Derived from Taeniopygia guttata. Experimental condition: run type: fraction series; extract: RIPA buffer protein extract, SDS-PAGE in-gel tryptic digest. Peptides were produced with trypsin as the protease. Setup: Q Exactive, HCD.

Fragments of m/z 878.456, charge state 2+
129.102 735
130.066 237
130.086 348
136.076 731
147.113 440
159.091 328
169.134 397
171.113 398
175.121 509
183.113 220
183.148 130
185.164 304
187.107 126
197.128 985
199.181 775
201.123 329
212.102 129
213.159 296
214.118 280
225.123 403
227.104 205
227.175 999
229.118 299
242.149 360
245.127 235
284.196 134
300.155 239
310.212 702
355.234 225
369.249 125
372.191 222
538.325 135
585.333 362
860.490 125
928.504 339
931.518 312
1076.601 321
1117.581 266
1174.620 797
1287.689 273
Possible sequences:
#1 (+26.02)-IGLVEALC(+57.02)GFQFTFK, probability 0.40
Annotated peaks:
129.10  y1-H2O
130.09  y1-NH3
147.11  y1
169.13  a2
197.13  b2
300.16  int VEA
310.21  b3
538.33  b5